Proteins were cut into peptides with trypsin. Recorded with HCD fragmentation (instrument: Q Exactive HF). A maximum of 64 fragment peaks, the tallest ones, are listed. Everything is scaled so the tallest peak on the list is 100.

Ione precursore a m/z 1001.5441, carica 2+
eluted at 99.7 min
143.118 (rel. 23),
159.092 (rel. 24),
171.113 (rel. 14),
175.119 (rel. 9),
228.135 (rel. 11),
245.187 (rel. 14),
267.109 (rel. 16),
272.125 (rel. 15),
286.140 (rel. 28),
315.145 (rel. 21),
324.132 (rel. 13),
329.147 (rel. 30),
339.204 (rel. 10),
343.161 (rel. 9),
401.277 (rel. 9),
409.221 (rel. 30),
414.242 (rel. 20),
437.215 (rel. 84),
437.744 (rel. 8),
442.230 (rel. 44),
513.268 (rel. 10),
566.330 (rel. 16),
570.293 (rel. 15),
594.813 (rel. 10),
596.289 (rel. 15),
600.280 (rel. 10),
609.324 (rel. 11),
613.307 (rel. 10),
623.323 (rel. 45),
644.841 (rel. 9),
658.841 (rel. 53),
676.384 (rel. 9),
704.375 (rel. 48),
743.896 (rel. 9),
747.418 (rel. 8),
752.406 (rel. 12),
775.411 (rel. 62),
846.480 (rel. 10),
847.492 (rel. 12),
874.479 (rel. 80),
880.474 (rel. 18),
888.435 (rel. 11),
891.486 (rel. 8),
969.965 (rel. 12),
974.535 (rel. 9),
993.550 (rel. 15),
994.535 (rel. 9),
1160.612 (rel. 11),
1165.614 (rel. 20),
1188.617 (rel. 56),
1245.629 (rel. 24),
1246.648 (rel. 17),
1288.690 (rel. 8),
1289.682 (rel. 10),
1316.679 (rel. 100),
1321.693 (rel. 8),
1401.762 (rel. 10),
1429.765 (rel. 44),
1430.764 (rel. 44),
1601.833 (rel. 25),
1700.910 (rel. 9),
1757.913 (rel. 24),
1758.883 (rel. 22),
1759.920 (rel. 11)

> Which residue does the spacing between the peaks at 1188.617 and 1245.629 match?
Between the peaks lies a gap of 57.012, matching glycine (G), for which the residue mass is 57.021.

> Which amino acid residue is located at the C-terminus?
Leucine or isoleucine, symbol L/I.

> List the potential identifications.
HEGLPGLAVQWGAIGDVGIL
Chance of being right: 0.99

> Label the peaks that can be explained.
[(1316.679, "b13"), (437.215, "b4"), (874.479, "b9"), (775.411, "b8"), (1188.617, "b11"), (658.841, "b13++"), (704.375, "b7"), (623.323, "b12++"), (1430.764, "b14 M+1"), (1429.765, "b14"), (329.147, "internal-GDVG"), (409.221, "a4"), (286.140, "internal-IGD"), (159.092, "W immonium"), (1245.629, "b12"), (1757.913, "b18"), (143.118, "internal-GL-CO"), (315.145, "internal-QW"), (566.330, "internal-PGLAVQ"), (267.109, "b2"), (272.125, "internal-GDV"), (245.187, "y2"), (171.113, "internal-GL"), (324.132, "b3"), (228.135, "internal-VQ"), (594.813, "b11++"), (846.480, "a9"), (1401.762, "a14"), (1289.682, "a13 M+1"), (339.204, "internal-PGLA"), (401.277, "y4"), (676.384, "a7"), (743.896, "b15++"), (1288.690, "a13"), (747.418, "a8")]